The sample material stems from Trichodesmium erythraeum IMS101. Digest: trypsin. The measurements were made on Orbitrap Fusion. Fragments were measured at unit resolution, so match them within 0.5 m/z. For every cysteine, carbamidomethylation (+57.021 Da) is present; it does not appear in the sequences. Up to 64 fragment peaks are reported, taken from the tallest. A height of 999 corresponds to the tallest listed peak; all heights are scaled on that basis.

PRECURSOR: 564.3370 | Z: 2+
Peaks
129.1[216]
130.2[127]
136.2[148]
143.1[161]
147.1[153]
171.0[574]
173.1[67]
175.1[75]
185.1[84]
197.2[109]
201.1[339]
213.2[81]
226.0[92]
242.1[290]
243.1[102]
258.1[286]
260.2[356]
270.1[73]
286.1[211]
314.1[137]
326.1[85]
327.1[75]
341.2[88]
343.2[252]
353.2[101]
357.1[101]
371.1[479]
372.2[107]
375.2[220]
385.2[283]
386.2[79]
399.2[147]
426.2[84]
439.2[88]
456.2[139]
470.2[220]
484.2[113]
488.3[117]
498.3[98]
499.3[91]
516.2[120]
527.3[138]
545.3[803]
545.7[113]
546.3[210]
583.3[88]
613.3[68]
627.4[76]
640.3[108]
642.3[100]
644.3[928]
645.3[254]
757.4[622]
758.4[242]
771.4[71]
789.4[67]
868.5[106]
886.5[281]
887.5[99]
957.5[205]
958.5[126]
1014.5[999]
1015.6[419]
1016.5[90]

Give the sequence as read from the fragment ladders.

The precursor at m/z 564.3370, charge 2+, has a neutral mass of 1126.659 Da.

y ladder (C-terminus first), start = water + proton (19.018):
y1 147.1: +128.1 = K/Q
y2 260.2: +113.1 = L/I
y3 375.2: +115.0 = D
y4 488.3: +113.1 = L/I
y5 545.3: +57.0 = G
y6 644.3: +99.0 = V
y7 757.4: +113.1 = L/I
y8 886.5: +129.1 = E
y9 957.5: +71.0 = A
y10 1014.5: +57.0 = G
Last y -> MH+ (whole peptide): 113.2 = L/I

b ions read from the N-terminal end; the starting point is a proton (1.007):
b2 171.0: +170.0 = a gap that may be A + V, or G + L/I (this step gives no order)
b3 242.1: +71.1 = A
b4 371.1: +129.0 = E
b5 484.2: +113.1 = L/I
b6 583.3: +99.1 = V
b7 640.3: +57.0 = G

Match: IGAEIVGLDLK, calculated mass 1126.660 Da. These steps cannot tell L from I or K from Q.

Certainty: 99%
Peak labels: {"y1 +K": 147.1, "y2 +L": 260.2, "y3 +D": 375.2, "y4 +L": 488.3, "y5 +G": 545.3, "y6 +V": 644.3, "y7 +I": 757.4, "y8 +E": 886.5, "y9 +A": 957.5, "y10 +G": 1014.5, "b2 +IG": 171.0, "b3 +A": 242.1, "b4 +E": 371.1, "b5 +I": 484.2, "b6 +V": 583.3, "b7 +G": 640.3, "y1-H2O": 129.1, "y3-H2O": 357.1, "y5-H2O": 527.3, "y6-NH3": 627.4, "b4-H2O": 353.2, "a2": 143.1, "a4": 343.2, "a5": 456.2, "b9 or y8-H2O": 868.5, "b4 13C": 372.2, "y6 13C": 645.3, "y7 13C": 758.4, "y8 13C": 887.5, "y9 13C": 958.5, "y10 13C": 1015.6}